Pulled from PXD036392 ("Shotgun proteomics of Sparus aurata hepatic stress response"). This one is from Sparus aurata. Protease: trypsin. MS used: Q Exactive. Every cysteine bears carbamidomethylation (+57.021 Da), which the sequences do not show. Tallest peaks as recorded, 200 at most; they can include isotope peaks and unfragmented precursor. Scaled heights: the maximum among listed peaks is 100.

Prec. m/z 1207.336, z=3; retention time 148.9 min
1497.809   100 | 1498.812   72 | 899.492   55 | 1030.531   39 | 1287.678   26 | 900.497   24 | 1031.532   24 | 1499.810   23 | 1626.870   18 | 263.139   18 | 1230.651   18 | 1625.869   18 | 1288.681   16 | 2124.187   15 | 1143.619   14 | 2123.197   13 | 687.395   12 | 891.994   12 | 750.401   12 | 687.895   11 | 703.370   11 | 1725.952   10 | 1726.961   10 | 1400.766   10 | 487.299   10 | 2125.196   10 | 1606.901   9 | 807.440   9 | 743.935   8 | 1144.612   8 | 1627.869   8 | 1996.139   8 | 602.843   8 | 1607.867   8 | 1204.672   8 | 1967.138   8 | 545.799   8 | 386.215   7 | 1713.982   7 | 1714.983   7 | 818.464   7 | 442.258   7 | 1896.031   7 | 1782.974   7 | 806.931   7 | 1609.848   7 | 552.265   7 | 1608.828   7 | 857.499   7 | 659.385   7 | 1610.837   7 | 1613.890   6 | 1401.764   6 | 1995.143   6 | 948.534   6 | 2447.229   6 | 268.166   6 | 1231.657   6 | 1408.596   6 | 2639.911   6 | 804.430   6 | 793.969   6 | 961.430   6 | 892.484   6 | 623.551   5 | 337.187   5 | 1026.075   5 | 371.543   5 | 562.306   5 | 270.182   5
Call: YVFPPELDRPTLAIIGLVQPLGSIMPVSELQAR
Conf.: confident
Modifications: none; Explained intensity: 77%; Bond coverage: 16 of 32; Organism: Sparus aurata; Order taken from the database: Y1-V2, F3-A13, P26-V27, S28-E29, L30-R33
Matched peaks: 487.299: y4, 703.370: y6, 899.492: y8, 1030.531: y9, 1143.619: y10, 1230.651: y11, 1287.678: y12, 1400.766: y13, 1497.809: y14, 1625.869: y15, 263.139: b2, 750.401: b13 2+, 806.931: b14 2+, 1725.952: b15, 1782.974: b16, 891.994: b16 2+, 1896.031: b17, 948.534: b17 2+, 1995.143: b18, 2123.197: b19, 1607.867: y15-H2O, 1608.828: y15-NH3, 804.430: y15-H2O 2+, 1967.138: a18, 268.166: int. PLG, 270.182: int. GLV, 552.265: int. PPELD, 807.440: b14 2+ 13C, 900.497: y8 13C, 1031.532: y9 13C, 1231.657: y11 13C, 1288.681: y12 13C, 1401.764: y13 13C, 1498.812: y14 13C, 1499.810: y14 13C2, 1626.870: y15 13C, 1627.869: y15 13C2, 1726.961: b15 13C, 1996.139: b18 13C, 2124.187: b19 13C, 2125.196: b19 13C2